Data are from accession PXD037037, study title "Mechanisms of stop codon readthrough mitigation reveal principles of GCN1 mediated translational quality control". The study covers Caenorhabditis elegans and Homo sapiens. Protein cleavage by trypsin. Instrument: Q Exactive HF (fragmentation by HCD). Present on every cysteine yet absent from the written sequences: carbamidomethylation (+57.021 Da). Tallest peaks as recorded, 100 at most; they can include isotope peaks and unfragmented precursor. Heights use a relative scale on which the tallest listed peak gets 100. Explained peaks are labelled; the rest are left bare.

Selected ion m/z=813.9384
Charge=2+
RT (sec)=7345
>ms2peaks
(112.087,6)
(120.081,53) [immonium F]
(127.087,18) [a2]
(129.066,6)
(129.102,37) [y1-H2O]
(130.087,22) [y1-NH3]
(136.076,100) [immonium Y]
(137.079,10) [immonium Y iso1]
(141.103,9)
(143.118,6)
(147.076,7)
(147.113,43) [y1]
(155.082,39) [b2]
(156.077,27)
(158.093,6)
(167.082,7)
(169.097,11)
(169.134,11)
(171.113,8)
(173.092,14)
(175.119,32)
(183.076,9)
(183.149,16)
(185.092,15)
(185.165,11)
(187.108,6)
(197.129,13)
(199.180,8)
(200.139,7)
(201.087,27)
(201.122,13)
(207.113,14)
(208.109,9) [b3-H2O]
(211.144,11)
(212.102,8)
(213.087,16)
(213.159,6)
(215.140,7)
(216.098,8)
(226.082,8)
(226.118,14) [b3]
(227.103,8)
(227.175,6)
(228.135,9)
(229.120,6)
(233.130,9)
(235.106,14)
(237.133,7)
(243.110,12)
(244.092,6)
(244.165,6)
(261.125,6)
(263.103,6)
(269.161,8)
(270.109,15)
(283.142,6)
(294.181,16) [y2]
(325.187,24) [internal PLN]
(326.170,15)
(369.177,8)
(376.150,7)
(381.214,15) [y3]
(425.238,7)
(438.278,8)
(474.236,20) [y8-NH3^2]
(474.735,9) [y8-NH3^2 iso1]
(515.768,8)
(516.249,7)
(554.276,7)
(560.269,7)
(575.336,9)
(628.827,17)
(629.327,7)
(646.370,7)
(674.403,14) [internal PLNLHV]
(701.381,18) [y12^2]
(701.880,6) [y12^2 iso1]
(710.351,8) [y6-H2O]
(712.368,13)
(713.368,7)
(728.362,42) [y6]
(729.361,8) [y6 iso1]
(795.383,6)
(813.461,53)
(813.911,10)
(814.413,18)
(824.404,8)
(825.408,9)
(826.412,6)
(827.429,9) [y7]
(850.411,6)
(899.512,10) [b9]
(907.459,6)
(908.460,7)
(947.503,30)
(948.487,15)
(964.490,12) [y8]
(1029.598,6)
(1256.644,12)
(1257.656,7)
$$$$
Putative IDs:
1. GPAPLNLHVP(+15.99)AYSFK	tentative